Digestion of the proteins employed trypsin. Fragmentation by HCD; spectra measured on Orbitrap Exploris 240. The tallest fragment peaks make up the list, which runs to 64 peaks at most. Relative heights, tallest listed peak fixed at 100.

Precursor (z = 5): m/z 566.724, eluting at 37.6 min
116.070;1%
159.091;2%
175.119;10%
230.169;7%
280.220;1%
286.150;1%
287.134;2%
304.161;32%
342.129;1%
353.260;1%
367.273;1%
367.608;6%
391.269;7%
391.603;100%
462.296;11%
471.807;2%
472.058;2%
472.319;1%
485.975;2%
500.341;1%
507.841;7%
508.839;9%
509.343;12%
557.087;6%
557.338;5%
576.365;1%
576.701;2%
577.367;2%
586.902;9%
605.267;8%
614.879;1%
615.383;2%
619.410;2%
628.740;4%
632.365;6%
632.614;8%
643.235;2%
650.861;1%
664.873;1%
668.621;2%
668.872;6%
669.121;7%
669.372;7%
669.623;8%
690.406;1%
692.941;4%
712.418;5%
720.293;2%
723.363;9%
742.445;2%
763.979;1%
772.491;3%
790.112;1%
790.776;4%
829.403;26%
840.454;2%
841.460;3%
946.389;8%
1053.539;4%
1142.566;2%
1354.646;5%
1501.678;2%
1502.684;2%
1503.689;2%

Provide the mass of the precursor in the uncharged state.
Applying (m/z − 1.00728) × 5 yields 2828.584 Da.

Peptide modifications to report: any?
Yes, the peptide bears a TMT 6/10/11-plex tag on the N-terminus, a TMT 6/10/11-plex tag on K1, a TMT 6/10/11-plex tag on K3 and a TMT 6/10/11-plex tag on K9.

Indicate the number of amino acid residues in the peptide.
The peptide is 16 residues long.

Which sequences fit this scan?
[TMT6plex]-K[TMT6plex]IK[TMT6plex]DPDAAK[TMT6plex]PEDWDER
Confidence: 99%

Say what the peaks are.
imm W at 159.091, y1 at 175.119, cleaved tag at 230.169, y2-H2O at 286.150, y2-NH3 at 287.134, y2 at 304.161, internal PED at 342.129, b3+++ at 353.260, b4+++ at 391.603, b6+++ at 462.296, b7+++ at 485.975, internal AAK[TMT6plex] at 500.341, b4++ at 586.902, y4 at 605.267, b9+++ at 628.740, internal PEDWD at 643.235, b6++ at 692.941, internal PDAAK[TMT6plex] at 712.418, y5 at 720.293, y10++ at 723.363, b12+++ at 742.445, b8++ at 763.979, y12++ at 829.403, y7 at 946.389

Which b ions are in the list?
b3, b4, b6, b7, b8, b9 and b12.

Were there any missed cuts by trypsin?
Cleavage was missed after K1 and K3, for a total of 2.